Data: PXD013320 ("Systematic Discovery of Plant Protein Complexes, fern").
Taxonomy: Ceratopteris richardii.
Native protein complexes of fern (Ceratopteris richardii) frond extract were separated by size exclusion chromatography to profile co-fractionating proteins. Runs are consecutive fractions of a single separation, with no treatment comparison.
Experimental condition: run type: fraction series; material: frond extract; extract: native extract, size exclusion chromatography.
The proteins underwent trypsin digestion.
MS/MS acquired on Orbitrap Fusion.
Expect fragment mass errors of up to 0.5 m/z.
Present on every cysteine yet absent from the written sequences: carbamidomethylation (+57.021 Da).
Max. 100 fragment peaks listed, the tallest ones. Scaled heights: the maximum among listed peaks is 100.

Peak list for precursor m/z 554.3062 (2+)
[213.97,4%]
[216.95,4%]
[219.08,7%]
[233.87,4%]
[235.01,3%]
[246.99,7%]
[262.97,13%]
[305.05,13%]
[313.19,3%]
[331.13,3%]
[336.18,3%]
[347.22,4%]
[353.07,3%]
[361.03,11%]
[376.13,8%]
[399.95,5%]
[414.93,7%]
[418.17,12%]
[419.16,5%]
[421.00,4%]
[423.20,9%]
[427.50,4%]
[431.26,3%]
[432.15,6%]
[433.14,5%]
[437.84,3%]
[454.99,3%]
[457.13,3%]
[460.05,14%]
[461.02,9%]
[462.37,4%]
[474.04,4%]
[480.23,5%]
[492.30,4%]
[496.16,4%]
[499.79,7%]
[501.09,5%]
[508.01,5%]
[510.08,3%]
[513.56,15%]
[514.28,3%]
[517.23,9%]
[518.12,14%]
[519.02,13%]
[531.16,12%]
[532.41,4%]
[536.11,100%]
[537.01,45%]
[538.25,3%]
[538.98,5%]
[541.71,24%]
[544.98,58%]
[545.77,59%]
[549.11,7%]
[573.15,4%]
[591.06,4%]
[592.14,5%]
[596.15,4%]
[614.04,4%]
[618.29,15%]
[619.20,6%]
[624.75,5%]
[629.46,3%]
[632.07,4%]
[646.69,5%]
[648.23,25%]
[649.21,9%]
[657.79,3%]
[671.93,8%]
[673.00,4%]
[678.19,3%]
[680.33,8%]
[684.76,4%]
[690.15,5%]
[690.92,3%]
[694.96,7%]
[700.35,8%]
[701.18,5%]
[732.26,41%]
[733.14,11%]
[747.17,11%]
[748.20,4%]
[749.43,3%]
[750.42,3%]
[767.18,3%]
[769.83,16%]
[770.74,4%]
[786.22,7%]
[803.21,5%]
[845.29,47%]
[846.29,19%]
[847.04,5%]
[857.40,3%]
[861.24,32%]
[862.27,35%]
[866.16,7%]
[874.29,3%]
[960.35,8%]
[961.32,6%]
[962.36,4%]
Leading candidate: FDINTVIASK [99%]
Theoretical neutral mass: 1106.5972 Da
Matched intensity: 28%
Source protein: Photosystem II subunit Q-2 (KP509_07G029100, A0A8T2UFL2)
Observed mass: 1106.598 Da
Residues whose order the peaks leave open: S9-K10
Matched peaks:
ion	m/z
b2	262.97
y3	305.05
b3	376.13
y4	418.17
y8++	423.20
y5	517.23
prec-H2O++	544.98
b5-H2O	573.15
b5	591.06
y6	618.29
y6 M+1	619.20
b6	690.15
y7	732.26
y7 M+1	733.14
y8	845.29
y8 M+1	846.29
b8-NH3	857.40
b8	874.29
y9	960.35